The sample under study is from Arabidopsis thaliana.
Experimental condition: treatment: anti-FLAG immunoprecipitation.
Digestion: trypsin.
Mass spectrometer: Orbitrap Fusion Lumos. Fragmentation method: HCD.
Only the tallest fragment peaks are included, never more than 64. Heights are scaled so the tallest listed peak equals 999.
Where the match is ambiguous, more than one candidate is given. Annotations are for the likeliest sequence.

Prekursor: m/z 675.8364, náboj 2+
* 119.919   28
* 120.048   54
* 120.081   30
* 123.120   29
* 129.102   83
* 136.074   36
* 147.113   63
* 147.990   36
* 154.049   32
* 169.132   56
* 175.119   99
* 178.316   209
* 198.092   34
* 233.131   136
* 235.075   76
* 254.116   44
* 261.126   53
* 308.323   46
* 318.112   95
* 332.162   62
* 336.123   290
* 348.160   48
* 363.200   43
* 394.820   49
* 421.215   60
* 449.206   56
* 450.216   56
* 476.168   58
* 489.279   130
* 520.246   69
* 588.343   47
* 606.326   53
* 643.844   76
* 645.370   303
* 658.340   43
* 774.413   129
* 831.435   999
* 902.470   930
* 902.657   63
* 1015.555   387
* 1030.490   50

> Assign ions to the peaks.
y1+	175.119
M(ox)I-CO internal	233.131
SM(ox) internal	235.075
M(ox)I internal	261.126
b3-H2O+	318.112
M(ox)IA internal	332.162
b3+	336.123
SM(ox)I internal	348.160
a4+	421.215
b4+	449.206
y4+	489.279
b5+	520.246
y5+	588.343
precursor-CH4SO++	643.844
y6+	645.370
y7+	774.413
y8+	831.435
y9+	902.470
y10+	1015.555

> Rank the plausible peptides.
TSM(ox)IAGEGVSNIR [near certain, 99%]

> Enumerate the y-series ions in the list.
y1, y4, y5, y6, y7, y8, y9 and y10.

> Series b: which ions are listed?
b3, b4 and b5.